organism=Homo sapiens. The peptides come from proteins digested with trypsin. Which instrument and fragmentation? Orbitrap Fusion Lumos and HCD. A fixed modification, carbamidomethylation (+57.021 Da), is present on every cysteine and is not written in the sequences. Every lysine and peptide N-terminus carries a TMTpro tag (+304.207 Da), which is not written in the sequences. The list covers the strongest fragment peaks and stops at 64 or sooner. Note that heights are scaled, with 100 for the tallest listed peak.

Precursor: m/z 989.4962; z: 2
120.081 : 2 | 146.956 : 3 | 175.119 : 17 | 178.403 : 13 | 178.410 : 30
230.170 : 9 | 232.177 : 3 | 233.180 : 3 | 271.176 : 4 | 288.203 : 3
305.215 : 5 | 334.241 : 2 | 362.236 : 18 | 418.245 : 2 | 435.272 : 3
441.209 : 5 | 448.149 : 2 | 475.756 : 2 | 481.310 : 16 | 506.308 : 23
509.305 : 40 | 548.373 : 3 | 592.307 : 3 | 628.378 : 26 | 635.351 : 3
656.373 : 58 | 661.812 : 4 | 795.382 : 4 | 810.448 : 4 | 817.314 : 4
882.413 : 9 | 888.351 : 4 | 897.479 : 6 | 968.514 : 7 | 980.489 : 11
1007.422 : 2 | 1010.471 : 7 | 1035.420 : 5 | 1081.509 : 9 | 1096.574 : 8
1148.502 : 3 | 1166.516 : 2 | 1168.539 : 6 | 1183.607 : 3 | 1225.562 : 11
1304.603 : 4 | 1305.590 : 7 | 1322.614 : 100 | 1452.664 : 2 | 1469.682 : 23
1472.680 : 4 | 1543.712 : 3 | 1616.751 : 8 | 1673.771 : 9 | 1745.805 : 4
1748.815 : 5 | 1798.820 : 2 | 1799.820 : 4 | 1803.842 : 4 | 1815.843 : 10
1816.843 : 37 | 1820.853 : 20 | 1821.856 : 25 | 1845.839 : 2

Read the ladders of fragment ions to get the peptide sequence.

The precursor ion at m/z 989.4962 carries charge 2+, so its neutral mass is 1976.978 Da.

y series, C-terminal residue first, counted from water plus a proton (19.018):
y1 175.119: +156.101 = R
y2 288.203: +113.084 = L/I
y3 435.272: +147.069 = F
y4 506.308: +71.036 = A
y5 635.351: +129.043 = E
y6 795.382: +160.031 = C(+57.02)
y7 882.413: +87.031 = S
y8 1010.471: +128.058 = Q
y9 1081.509: +71.038 = A
y10 1168.539: +87.030 = S
y11 1225.562: +57.023 = G
y12 1322.614: +97.052 = P
y13 1469.682: +147.068 = F
y14 1616.751: +147.069 = F
How far from the last y ion to MH+? 361.23 = G with the terminal +304.21

b-ion ladder, read starting at the N-terminus, from a single proton (1.007):
b1 362.236: +361.229 = G with the terminal +304.21
b2 509.305: +147.069 = F
b3 656.373: +147.068 = F
b5 810.448: +154.075 = a gap (could be G + P, in either order)
b6 897.479: +87.031 = S
b7 968.514: +71.035 = A
b8 1096.574: +128.060 = Q
b9 1183.607: +87.033 = S
b11 1472.680: +289.073 = a gap (could be C(+57.02) + E, in either order)
b12 1543.712: +71.032 = A
From the last b ion to the whole peptide (MH+ - H2O): 416.26 = a gap, left open

With a calculated mass of 1976.974 Da, GFFPGSAQSCEAFLR is the matched peptide. The masses do not tell L from I, so that choice is not read from the ladders.

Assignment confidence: almost certain
Peak assignments:
120.081 imm(F)
175.119 y1
271.176 y2-NH3
288.203 y2
305.215 tag ion
334.241 a1
362.236 b1
418.245 y3-NH3
435.272 y3
441.209 internal-PGSAQ
448.149 internal-SCEA
481.310 a2
506.308 y4
509.305 b2
628.378 a3
635.351 y5
656.373 b3
661.812 y12++
795.382 y6
810.448 b5
882.413 y7
897.479 b6
968.514 b7
980.489 precursor-H2O++
1010.471 y8
1081.509 y9
1096.574 b8
1168.539 y10
1183.607 b9
1225.562 y11
1304.603 y12-H2O
1305.590 y12-NH3
1322.614 y12
1452.664 y13-NH3
1469.682 y13
1472.680 b11
1543.712 b12
1616.751 y14
1673.771 b13-NH3